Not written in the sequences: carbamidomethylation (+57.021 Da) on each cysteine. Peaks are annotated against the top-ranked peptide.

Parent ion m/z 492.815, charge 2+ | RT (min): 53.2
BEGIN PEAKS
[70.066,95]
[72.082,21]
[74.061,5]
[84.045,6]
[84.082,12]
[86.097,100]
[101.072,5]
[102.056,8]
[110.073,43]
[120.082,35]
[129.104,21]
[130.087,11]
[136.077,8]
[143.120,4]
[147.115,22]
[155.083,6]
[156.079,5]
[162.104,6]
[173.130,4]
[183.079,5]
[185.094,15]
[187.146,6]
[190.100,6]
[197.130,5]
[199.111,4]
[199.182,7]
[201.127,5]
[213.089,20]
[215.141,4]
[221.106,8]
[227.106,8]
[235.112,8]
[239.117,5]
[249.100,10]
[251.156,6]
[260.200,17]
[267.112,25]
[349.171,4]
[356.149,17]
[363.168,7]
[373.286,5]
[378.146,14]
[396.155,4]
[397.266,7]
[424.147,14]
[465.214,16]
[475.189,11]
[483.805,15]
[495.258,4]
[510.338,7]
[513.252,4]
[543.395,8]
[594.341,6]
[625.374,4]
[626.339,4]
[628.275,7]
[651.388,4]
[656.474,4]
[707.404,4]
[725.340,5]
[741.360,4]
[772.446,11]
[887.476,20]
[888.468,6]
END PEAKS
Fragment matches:
y1 +K	147.115
y2 +L	260.200
y3 +I	373.286
y5 +AV	543.395
y6 +L	656.474
y1-H2O	129.104
y1-NH3	130.087
b2-NH3	183.079
b5-H2O	495.258
a1	101.072
precursor-H2O^2+	483.805
immonium V	72.082
immonium E-H2O	84.045
immonium K-NH3	84.082
immonium L/I	86.097
immonium E	102.056
Assignment: QAELAVILK
Probability: 0.85
Chemical formula: C45H81N11O13
Theoretical neutral mass: 983.6015 Da
Explained intensity: 33%
Bond coverage: 5 of 8
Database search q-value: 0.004
Protein: Nuclear mitotic apparatus protein 1 (NUMA1, Q14980)
Protein positions: 124-132
Organism: Homo sapiens
Neutral mass: 983.615 Da
Specificity: one end was not made by the enzyme
Residues the ladder does not order: Q1-E3, A5-V6

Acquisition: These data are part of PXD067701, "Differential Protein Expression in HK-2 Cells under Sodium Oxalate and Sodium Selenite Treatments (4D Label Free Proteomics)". Biological source: Homo sapiens. Conditions of this sample: strain: HK-2; material: cells. The digestion used trypsin. These are HCD spectra acquired on Q Exactive.